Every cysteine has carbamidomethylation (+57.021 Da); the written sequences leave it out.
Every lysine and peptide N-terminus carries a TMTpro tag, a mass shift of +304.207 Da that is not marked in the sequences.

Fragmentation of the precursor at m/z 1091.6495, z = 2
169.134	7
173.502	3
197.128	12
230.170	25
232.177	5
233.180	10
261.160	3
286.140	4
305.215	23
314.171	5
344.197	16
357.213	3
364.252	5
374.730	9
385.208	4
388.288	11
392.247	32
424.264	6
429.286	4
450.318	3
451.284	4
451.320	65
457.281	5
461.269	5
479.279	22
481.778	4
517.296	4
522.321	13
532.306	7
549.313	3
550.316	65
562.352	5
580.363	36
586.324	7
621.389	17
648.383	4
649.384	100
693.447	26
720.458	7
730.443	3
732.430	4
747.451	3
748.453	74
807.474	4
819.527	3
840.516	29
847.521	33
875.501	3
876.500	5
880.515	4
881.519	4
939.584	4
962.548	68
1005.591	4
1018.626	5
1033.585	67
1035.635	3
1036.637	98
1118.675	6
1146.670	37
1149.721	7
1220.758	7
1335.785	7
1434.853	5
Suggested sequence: SSAVVVDAIPVFLEK
How sure: firm
PTMs: only the fixed ones | Molecular formula: C89[13C]14H170N18[15N]4O28 | Explained intensity: 89% | Backbone bonds with an ion: 14 of 14 | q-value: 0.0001 | From protein: E3 ubiquitin-protein ligase TRIP12 (Trip12, F1LP64) | Protein positions: 521-535 | Species: Rattus norvegicus | Order taken from the database: none
Labelled peaks:
169.134 → int(PV-CO)
197.128 → int(PV)
261.160 → int(FL)
286.140 → int(VDA)
305.215 → tag ion
314.171 → int(VVD)
344.197 → int(PVF)
357.213 → int(SAVV)
364.252 → a1
385.208 → int(VVDA)
392.247 → b1
451.284 → a2
451.320 → y1
457.281 → int(IPVF)
461.269 → b2-H2O
479.279 → b2
522.321 → a3
532.306 → b3-H2O
550.316 → b3
562.352 → y2-H2O
580.363 → y2
586.324 → int(PVFLE)
621.389 → a4
649.384 → b4
693.447 → y3
720.458 → a5
730.443 → b5-H2O
748.453 → b5
819.527 → a6
840.516 → y4
847.521 → b6
939.584 → y5
962.548 → b7
1005.591 → a8
1018.626 → y6-H2O
1033.585 → b8
1036.637 → y6
1118.675 → a9
1146.670 → b9
1149.721 → y7
1220.758 → y8
1335.785 → y9
1434.853 → y10

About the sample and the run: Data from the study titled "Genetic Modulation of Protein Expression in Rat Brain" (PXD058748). Sample source (organism): Rattus norvegicus. Sample conditions: material: whole brain. Enzyme: trypsin. The mass spectrometer used was Orbitrap Fusion, with HCD as the fragmentation method.